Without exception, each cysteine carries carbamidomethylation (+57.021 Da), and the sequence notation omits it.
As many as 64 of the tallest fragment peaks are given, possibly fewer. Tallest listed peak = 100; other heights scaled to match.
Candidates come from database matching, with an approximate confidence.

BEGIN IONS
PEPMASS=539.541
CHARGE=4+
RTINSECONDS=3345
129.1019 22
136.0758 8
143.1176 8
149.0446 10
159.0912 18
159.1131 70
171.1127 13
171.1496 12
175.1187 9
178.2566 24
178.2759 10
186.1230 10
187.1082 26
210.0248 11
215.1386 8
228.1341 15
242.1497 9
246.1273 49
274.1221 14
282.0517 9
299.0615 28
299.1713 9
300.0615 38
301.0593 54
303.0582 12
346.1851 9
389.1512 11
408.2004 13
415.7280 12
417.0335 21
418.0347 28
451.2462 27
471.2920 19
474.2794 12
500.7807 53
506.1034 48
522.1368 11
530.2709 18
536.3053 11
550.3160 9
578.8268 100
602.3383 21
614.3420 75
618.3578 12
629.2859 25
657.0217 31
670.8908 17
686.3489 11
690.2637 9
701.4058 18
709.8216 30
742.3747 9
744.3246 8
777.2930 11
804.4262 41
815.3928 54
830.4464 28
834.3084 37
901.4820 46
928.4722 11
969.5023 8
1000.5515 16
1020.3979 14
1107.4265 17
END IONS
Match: SVGKANEELAGVVAEVQKNGR [0.99]
Molecular formula: C90H155N29O32
Calculated monoisotopic mass: 2154.1393 Da
Bonds covered: 14 of 20
Taxon: Mus musculus
Neutral mass: 2154.135 Da
Order taken from the database: S1-V2, G3-E7, N19-G20
Annotated peaks: y11++ (578.8268); y12++ (614.3420); a2 (159.1131); b8 (815.3928); y9++ (500.7807); y8 (901.4820); y19+++ (657.0217); y7 (830.4464); y8++ (451.2462); b2 (187.1082); y5 (602.3383); y6 (701.4058); y13++ (670.8908); y9 (1000.5515); int. VQ (228.1341); b8++ (408.2004); int. VA (171.1127); y7++ (415.7280); y4 (474.2794); b9 (928.4722); b7 (686.3489); int. GK (186.1230); int. LAG (242.1497); y3 (346.1851); y1 (175.1187); y10++ (550.3160); int. VA-CO (143.1176)

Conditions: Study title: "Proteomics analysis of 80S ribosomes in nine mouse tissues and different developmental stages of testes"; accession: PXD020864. The sample originates from Mus musculus. 80S monosomes isolated; proteins extracted in urea buffer, trypsin digested, desalted on tC18 Sep-Pak; nanoLC (Easy-nLC 1200, PepMap C18 trap and 25 cm analytical column) coupled to Orbitrap Fusion Lumos. Protein digestion was performed with trypsin. Fragment spectra were generated by HCD and measured on Orbitrap Fusion Lumos.